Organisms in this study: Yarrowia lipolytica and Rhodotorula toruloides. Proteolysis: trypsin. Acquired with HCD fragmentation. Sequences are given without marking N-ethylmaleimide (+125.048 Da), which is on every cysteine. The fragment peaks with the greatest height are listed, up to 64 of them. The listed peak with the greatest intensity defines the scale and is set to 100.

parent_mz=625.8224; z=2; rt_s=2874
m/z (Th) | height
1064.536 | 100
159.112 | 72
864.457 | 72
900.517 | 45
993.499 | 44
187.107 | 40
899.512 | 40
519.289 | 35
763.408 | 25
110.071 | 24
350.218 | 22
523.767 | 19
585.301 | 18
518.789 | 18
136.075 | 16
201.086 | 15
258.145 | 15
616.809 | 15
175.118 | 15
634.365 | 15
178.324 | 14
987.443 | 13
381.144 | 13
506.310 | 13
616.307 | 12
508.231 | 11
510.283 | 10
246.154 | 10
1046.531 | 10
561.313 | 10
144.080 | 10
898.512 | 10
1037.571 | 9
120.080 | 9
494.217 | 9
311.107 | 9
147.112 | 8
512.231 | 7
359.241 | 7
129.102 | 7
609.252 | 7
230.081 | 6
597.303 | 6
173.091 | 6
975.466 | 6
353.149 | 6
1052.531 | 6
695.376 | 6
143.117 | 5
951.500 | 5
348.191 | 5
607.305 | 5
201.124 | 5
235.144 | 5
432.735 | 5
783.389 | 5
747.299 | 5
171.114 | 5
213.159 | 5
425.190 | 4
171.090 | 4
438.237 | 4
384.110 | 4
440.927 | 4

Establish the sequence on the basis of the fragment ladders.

The precursor ion at m/z 625.8224 carries charge 2+, so its neutral mass is 1249.630 Da.

The y ions, taken from the C-terminus, build up from water plus a proton (19.018):
y1 175.118: +156.100 = R
y2 246.154: +71.036 = A
y3 359.241: +113.087 = L/I
y4 506.310: +147.069 = F
y5 634.365: +128.055 = Q
y6 763.408: +129.043 = E
y7 864.457: +101.049 = T
y8 993.499: +129.042 = E
y9 1064.536: +71.037 = A
Subtract the last y ion from the whole peptide (MH+): 186.10 = a gap that fits S + V (order open)

b ions, from the N-terminus, starting at a proton (1.007):
b2 187.107: +186.100 = a gap that fits S + V (order open)
b3 258.145: +71.038 = A

So far the sequence reads [186.100]AETEQFLAR, with masses in place of the unread parts. Any L could be I.

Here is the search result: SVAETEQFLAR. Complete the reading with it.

SV accounts for the 186.100 gap (calc. 186.100).
Its calculated mass is 1249.630 Da, and the precursor gives 1249.630.

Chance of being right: 99%
Peak annotations: y9 = 1064.536 | a2 = 159.112 | y7 = 864.457 | y8 = 993.499 | b2 = 187.107 | y6 = 763.408 | y9-H2O²⁺ = 523.767 | internal-AE = 201.086 | b3 = 258.145 | precursor-H2O²⁺ = 616.809 | y1 = 175.118 | y5 = 634.365 | y4 = 506.310 | y2 = 246.154 | y9-H2O = 1046.531 | Imm-F = 120.080 | y3 = 359.241 | internal-AE-CO = 173.091 | internal-VA-CO = 143.117 | y7²⁺ = 432.735 | internal-VA = 171.114